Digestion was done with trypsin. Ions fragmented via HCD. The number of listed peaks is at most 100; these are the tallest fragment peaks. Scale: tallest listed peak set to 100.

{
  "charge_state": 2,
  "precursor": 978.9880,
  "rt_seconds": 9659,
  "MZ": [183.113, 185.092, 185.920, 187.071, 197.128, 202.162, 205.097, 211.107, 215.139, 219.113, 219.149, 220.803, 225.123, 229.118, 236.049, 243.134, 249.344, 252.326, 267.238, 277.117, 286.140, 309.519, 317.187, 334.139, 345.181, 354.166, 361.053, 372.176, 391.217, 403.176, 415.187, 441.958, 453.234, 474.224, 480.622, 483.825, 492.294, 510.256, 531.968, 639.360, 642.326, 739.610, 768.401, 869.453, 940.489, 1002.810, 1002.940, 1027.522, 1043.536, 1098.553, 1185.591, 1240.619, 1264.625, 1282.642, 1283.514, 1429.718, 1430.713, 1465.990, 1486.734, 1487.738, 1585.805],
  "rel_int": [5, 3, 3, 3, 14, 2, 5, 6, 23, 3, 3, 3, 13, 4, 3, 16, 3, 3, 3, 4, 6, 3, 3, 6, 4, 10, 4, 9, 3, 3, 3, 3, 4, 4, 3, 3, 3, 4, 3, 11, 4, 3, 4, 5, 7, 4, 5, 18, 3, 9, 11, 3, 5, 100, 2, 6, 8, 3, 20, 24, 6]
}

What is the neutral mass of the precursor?
Taking the proton mass 1.00728 off the m/z and then multiplying by 2 gives 1955.961 Da.

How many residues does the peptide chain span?
18 residues long.

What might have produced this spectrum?
EIEVGFPSASATEFAFVR (confidence 99%)

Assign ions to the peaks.
internal-PS 185.092, internal-GF 205.097, internal-EV-H2O 211.107, a2 215.139, internal-FA 219.113, b2-H2O 225.123, internal-EV 229.118, b2 243.134, internal-EF 277.117, internal-EVG 286.140, b3-H2O 354.166, b3 372.176, b4-H2O 453.234, y4 492.294, b5-H2O 510.256, y5 639.360, y6 768.401, y7 869.453, y8 940.489, y9 1027.522, y10 1098.553, y11 1185.591, y12-H2O 1264.625, y12 1282.642, y13 1429.718, y13 iso1 1430.713, y14 1486.734, y14 iso1 1487.738, y15 1585.805

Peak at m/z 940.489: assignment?
That's y8 at m/z 940.489, in other words the last 8 residues (ATEFAFVR), charge 1+.

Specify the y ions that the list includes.
y4, y5, y6, y7, y8, y9, y10, y11, y12, y13, y14 and y15.

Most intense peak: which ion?
At m/z 1282.642 the ion is y12, which denotes the last 12 residues (PSASATEFAFVR), charge 1+.

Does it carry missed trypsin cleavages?
It has none.